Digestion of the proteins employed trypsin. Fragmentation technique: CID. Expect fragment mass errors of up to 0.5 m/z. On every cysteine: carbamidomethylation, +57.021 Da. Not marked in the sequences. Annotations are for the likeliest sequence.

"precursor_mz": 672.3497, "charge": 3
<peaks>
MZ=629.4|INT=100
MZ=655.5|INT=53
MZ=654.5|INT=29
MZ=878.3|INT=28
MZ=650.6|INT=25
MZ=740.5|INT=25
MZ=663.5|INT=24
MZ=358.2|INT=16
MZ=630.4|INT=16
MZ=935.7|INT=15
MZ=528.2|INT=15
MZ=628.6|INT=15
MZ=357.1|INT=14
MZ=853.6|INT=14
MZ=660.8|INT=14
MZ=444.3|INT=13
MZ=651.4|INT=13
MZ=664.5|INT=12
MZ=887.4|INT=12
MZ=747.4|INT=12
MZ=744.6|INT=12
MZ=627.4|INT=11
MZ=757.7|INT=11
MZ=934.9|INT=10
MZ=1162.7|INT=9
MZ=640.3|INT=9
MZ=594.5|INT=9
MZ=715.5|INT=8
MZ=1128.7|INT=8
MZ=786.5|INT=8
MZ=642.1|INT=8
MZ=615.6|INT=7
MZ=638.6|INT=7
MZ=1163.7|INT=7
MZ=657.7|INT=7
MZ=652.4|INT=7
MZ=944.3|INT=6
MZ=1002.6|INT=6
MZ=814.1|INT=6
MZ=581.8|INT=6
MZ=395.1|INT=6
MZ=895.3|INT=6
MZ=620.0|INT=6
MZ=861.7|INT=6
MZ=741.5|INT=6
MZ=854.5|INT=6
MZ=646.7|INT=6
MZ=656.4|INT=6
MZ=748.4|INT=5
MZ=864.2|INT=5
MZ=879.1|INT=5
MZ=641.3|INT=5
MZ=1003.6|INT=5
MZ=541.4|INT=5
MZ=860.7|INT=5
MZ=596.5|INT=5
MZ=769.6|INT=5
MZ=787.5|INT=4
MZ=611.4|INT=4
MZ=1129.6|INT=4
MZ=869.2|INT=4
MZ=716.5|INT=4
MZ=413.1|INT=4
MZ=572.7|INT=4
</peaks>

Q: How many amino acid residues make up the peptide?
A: It has 18 residues.

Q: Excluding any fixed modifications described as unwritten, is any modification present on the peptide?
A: No, none to report.

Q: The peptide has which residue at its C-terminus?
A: That is lysine (K).

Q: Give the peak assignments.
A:
y(11)-H2O^2: 629.4
b(16)^2: 878.3
b(7): 740.5
y(6)^2: 358.2
b(8): 853.6
y(8)^2: 444.3
y(13)^2: 744.6
b(6): 627.4
b(14)^2: 757.7
b(17)^2: 934.9
y(10): 1162.7
y(6): 715.5
b(10): 1128.7
y(7): 786.5
b(11)^2: 615.6
y(11)^2: 638.6
y(10) iso1: 1163.7
y(9): 1002.6
b(15)^2: 814.1
y(10)^2: 581.8
b(7) iso1: 741.5
b(8) iso1: 854.5
y(7)-NH3: 769.6
y(7) iso1: 787.5
b(10) iso1: 1129.6
y(6) iso1: 716.5

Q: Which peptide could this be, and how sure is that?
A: ARNADVLICDTAGRLQNK
Confidence in the match: high

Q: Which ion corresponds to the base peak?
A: The ion observed at m/z 629.4 is y(11)-H2O^2. It represents the last 11 residues (ICDTAGRLQNK), charge 2+ after loss of water.